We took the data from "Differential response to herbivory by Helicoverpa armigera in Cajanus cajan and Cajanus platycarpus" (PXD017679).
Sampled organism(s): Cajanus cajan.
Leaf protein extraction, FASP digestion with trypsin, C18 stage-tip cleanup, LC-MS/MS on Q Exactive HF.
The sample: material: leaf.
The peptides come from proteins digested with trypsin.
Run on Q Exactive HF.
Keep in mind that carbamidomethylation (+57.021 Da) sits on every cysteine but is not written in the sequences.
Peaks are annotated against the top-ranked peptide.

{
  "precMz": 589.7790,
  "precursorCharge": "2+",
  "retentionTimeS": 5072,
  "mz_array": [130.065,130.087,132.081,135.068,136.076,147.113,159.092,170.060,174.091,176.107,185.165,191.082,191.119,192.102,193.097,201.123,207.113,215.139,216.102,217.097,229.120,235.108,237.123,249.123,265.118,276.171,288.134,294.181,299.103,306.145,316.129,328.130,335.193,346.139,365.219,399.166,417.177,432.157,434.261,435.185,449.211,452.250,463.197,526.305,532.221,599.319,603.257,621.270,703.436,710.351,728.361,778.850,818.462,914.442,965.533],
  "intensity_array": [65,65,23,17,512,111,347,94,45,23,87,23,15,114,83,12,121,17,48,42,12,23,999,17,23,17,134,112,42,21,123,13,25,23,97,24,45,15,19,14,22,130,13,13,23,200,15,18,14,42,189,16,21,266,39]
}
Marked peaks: y1-NH3 (130.09), imm Y (136.08), y1 (147.11), imm W (159.09), int(FS-CO) (207.11), int(FS-H2O) (217.10), int(FS) (235.11), a2 (237.12), b2 (265.12), y2-H2O (276.17), int(WE-CO) (288.13), y2 (294.18), int(FSA) (306.15), int(WE) (316.13), y3 (365.22), int(EFSA) (435.19), y7-NH3^2 (449.21), y4 (452.25), int(WEF) (463.20), y5 (599.32), y6-H2O (710.35), y6 (728.36), y7 (914.44)
Call: TYWEFSAFK
Match confidence: high, 99%
Modified residues: none | Elemental formula: C59H75N11O15 | Precursor error: -0.8 ppm | Bonds covered: 7 of 8 | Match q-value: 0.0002 | Protein: Proteasome subunit beta (KK1_045878, A0A151QSJ6) | Protein positions: 221-229 | Species: Cajanus cajan | Measured neutral mass: 1177.543 Da | Order not shown by the fragments: T1-Y2